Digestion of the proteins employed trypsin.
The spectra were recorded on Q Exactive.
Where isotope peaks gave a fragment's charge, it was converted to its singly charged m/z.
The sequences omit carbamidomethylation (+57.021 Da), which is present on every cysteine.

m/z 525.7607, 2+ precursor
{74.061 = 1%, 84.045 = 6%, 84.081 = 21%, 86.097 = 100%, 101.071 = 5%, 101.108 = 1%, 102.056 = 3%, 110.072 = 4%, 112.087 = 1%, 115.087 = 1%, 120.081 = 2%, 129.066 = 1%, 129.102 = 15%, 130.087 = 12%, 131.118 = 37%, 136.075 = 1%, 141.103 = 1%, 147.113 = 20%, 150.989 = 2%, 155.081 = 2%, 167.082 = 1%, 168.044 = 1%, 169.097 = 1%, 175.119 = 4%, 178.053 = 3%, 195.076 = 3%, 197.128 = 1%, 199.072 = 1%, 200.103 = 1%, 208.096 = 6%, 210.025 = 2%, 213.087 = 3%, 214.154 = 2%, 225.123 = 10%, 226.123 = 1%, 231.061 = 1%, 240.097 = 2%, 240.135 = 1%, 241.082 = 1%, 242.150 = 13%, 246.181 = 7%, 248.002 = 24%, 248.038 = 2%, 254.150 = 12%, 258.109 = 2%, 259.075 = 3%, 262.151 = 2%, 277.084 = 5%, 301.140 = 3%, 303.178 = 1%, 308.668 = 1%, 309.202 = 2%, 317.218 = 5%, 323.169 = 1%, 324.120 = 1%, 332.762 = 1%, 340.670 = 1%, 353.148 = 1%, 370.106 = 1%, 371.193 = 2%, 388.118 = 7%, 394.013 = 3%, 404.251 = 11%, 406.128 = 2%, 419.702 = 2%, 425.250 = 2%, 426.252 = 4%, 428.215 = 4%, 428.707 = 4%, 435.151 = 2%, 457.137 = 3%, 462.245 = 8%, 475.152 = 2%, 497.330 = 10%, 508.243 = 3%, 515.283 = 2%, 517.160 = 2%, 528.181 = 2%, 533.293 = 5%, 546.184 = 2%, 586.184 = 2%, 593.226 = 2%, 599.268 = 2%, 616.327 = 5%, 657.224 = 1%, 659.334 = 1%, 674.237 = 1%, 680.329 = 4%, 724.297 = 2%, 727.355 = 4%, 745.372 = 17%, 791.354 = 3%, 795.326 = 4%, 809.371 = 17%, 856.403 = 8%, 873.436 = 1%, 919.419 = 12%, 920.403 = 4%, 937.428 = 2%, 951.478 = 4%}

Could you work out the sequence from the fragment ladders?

The precursor at m/z 525.7607 with charge 2+ has a neutral mass of 1049.507 Da.

Reading the y ions from the C-terminus, with water plus a proton (19.018) as the start:
y1 147.113: +128.095 = K
y2 246.181: +99.068 = V
y3 317.218: +71.037 = A
y4 404.251: +87.033 = S
y5 533.293: +129.042 = E
y6 680.329: +147.036 = M(+15.99)
y7 809.371: +129.042 = E
y8 937.428: +128.057 = Q
Last y ion to MH+: 113.09 = L/I

Reading the b ions from the N-terminus, with a proton (1.007) as the start:
b2 242.150: +241.143 = tentatively L/I + Q, order unknown
b3 371.193: +129.043 = E

LQEM(ox)ESAVK is the matched peptide, and its calculated mass is 1049.506 Da. Caveat: nothing in these steps tells L from I.

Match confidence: 99%
Assigned peaks:
84.045: imm. E-H2O
84.081: imm. K-NH3
86.097: imm. L/I
101.071: imm. Q
101.108: imm. K
102.056: imm. E
129.102: y1-H2O
130.087: y1-NH3
147.113: y1
214.154: a2
225.123: b2-NH3
240.097: internal QE-H2O
242.150: b2
246.181: y2
258.109: internal QE
259.075: internal EM(ox)-H2O
277.084: internal EM(ox)
308.668: y6-CH4SO^2
317.218: y3
340.670: y6^2
371.193: b3
388.118: internal EM(ox)E-H2O
404.251: y4
406.128: internal EM(ox)E
515.283: y5-H2O
533.293: y5
616.327: y6-CH4SO
680.329: y6
745.372: y7-CH4SO
791.354: y7-H2O
809.371: y7
873.436: y8-CH4SO
919.419: y8-H2O
920.403: y8-NH3
937.428: y8